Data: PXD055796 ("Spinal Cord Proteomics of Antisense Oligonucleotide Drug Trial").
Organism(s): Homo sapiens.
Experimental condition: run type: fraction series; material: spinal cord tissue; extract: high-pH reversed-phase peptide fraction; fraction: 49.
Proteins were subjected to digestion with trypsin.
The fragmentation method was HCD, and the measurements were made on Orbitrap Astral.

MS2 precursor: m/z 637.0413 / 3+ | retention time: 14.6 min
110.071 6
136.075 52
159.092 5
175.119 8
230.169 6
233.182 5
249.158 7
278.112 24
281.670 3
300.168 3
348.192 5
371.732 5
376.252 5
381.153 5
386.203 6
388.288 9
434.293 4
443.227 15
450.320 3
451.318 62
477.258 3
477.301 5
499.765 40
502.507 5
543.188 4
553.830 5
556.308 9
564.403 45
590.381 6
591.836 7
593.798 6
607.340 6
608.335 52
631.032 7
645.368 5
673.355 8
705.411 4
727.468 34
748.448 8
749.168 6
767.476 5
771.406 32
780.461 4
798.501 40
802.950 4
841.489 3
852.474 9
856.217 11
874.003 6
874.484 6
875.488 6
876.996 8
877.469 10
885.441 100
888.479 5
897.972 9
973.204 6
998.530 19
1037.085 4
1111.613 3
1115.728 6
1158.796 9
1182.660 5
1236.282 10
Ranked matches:
1) [TMTpro]-ATMYNLLAYIK[TMTpro], near certain
Mods: a TMTpro tag on the N-terminus and a TMTpro tag on K11; Chemical formula: C77[13C]14H147N15[15N]4O22S; Theoretical neutral mass: 1908.1040 Da; Share of listed intensity explained: 60%; Source protein: Interferon-induced protein with tetratricopeptide repeats 3 (IFIT3, O14879)
Explained peaks: Y immonium = 136.075 | internal-YN = 278.112 | internal-LAY = 348.192 | b1 = 376.252 | y1-NH3 = 434.293 | y1 = 451.318 | b2 = 477.301 | y2 = 564.403 | b3 = 608.335 | precursor-H2O+++ = 631.032 | y3 = 727.468 | b4 = 771.406 | y4 = 798.501 | b5 = 885.441 | b6 = 998.530 | b7 = 1111.613 | b8 = 1182.660